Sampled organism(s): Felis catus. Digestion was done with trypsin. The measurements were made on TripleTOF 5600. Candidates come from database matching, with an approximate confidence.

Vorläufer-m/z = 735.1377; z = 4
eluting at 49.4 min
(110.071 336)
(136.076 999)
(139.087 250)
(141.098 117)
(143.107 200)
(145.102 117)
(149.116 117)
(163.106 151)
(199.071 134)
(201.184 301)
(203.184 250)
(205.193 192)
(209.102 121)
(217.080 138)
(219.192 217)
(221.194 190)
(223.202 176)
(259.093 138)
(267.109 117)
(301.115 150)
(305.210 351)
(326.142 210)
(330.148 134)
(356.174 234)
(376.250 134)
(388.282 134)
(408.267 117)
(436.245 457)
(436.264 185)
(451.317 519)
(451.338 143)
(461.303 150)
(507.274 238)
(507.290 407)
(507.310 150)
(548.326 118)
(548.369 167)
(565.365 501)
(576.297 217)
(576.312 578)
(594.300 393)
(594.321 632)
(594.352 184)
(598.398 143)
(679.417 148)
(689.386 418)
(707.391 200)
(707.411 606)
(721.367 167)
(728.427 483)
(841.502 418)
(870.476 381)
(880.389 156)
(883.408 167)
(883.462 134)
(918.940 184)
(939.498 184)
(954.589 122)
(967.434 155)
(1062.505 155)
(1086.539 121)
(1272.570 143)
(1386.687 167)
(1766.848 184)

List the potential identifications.
[iTRAQ8plex]-MASIYSEEGNIEHAFILYNK[iTRAQ8plex] (99%)

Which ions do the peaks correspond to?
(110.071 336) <imm(H)>
(136.076 999) <imm(Y)>
(139.087 250) <unknown>
(141.098 117) <unknown>
(143.107 200) <unknown>
(145.102 117) <unknown>
(149.116 117) <unknown>
(163.106 151) <unknown>
(199.071 134) <int SE-18>
(201.184 301) <unknown>
(203.184 250) <unknown>
(205.193 192) <unknown>
(209.102 121) <int HA>
(217.080 138) <int SE>
(219.192 217) <unknown>
(221.194 190) <unknown>
(223.202 176) <unknown>
(259.093 138) <int EE>
(267.109 117) <int EH>
(301.115 150) <int EGN>
(305.210 351) <tag ion>
(326.142 210) <unknown>
(330.148 134) <unknown>
(356.174 234) <unknown>
(376.250 134) <unknown>
(388.282 134) <unknown>
(408.267 117) <unknown>
(436.245 457) <b1>
(436.264 185) <unknown>
(451.317 519) <y1>
(451.338 143) <unknown>
(461.303 150) <unknown>
(507.274 238) <unknown>
(507.290 407) <b2>
(507.310 150) <unknown>
(548.326 118) <y2-17>
(548.369 167) <unknown>
(565.365 501) <y2>
(576.297 217) <unknown>
(576.312 578) <b3-18>
(594.300 393) <unknown>
(594.321 632) <b3>
(594.352 184) <unknown>
(598.398 143) <unknown>
(679.417 148) <unknown>
(689.386 418) <b4-18>
(707.391 200) <unknown>
(707.411 606) <b4>
(721.367 167) <unknown>
(728.427 483) <y3>
(841.502 418) <y4>
(870.476 381) <b5>
(880.389 156) <unknown>
(883.408 167) <b13^2>
(883.462 134) <unknown>
(918.940 184) <b14^2>
(939.498 184) <b6-18>
(954.589 122) <y5>
(967.434 155) <unknown>
(1062.505 155) <unknown>
(1086.539 121) <b7>
(1272.570 143) <unknown>
(1386.687 167) <unknown>
(1766.848 184) <unknown>

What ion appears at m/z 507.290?
m/z 507.290, ion b2, the first 2 residues (MA), charge 1+.

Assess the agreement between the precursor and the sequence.
The error is +0.5 ppm relative to the theoretical m/z of 735.1374.